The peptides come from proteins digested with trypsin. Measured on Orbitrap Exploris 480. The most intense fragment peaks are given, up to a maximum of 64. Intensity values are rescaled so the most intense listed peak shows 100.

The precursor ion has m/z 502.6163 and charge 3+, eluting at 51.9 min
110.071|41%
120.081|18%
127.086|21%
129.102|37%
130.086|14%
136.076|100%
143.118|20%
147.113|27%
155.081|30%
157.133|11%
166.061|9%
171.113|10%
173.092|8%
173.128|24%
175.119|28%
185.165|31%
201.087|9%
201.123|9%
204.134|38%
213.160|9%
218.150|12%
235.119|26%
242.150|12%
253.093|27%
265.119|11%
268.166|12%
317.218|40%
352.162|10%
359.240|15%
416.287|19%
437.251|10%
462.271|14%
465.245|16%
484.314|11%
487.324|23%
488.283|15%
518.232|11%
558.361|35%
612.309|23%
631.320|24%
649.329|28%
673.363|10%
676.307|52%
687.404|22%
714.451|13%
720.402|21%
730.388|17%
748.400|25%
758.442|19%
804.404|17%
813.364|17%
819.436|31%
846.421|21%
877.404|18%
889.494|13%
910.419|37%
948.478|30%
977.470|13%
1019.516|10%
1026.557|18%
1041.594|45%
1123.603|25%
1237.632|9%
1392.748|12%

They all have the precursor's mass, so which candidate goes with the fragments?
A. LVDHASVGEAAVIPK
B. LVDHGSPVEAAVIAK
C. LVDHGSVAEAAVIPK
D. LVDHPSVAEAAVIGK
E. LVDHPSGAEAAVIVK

D: LVDHPSVAEAAVIGK. b and y ions matched to peaks: 5 for A, 6 for B, 5 for C, 17 for D and 7 for E.

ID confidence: confident
Peak labels:
110.071,imm H
129.102,y1-H2O
130.086,y1-NH3
143.118,internal VA-CO
147.113,y1
171.113,internal VA
173.092,internal AE-CO
185.165,a2
201.087,internal AE
204.134,y2
213.160,b2
235.119,internal HP
242.150,internal AAV
253.093,internal DH
317.218,y3
352.162,internal VDH
416.287,y4
437.251,a4
465.245,b4
487.324,y5
558.361,y6
631.320,b6-H2O
649.329,b6
687.404,y7
720.402,a7
730.388,b7-H2O
748.400,b7
758.442,y8
819.436,b8
948.478,b9
1019.516,b10
1041.594,y11
1392.748,y14